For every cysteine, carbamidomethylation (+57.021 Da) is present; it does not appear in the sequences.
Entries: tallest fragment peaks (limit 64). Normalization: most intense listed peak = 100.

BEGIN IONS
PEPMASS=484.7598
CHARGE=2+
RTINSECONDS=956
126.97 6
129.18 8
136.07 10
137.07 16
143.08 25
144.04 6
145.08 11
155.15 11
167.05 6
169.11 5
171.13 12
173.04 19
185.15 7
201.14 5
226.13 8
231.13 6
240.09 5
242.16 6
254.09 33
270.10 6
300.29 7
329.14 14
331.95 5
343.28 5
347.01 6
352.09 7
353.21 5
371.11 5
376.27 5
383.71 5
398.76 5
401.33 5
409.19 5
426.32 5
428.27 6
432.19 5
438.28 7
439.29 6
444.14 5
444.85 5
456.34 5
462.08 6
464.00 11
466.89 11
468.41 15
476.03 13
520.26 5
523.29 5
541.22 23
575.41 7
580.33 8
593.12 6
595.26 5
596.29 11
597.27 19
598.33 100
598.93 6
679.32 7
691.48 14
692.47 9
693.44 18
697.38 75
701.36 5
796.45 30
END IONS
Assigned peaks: 598.33 y6+, 697.38 y7+, 254.09 b3-H2O+, 796.45 y8+, 541.22 y5+, 173.04 b2+, 137.07 y1-H2O+, 329.14 y3+, 476.03 parent-H2O++, 155.15 y1+ or b2-H2O+, 145.08 a2+, 580.33 y6-H2O+, 679.32 y7-H2O+, 428.27 b5+, 242.16 y2+, 523.29 y5-H2O+, 444.14 y4+, 426.32 y4-H2O+, 343.28 a4+
Call: ATVVGPDSSK(+8)
Posterior probability: 99%
Mods: a heavy SILAC label on K10; Theoretical neutral mass: 967.5066 Da; Mass error: -1.6 ppm; Explained intensity: 52%; Bonds covered: 7 of 9; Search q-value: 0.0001; Protein: Protein RRP5 homolog (PDCD11, Q14690); Location: 1205-1214; Taxon: Homo sapiens; Residues the ladder does not order: A1-T2, S9-K10

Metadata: Sample origin: Homo sapiens. The study maps the human mitochondrial TOM complex interactome and identifies TRABD as a new interactor. In this dataset, HEK293 cells were treated with TRABD siRNA or non-targeting siRNA, SILAC labelled, and lysates were mixed to measure the effect of TRABD knockdown on the cellular proteome, in four biological replicates with a label switch. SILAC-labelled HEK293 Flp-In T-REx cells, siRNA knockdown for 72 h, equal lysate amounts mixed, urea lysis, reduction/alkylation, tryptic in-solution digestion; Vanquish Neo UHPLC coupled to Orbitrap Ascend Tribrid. The sample: strain: HEK293 Flp-In T-REx; material: whole cell lysate; medium: SILAC DMEM high glucose with 10% dialyzed FBS; time: 72 h after siRNA transfection; silac mix: TRABD siRNA versus non-targeting siRNA. Peptides were produced with trypsin as the protease. The measurements used Orbitrap Ascend as the mass spectrometer and HCD for fragmentation. Fragment tolerance: 0.5 m/z.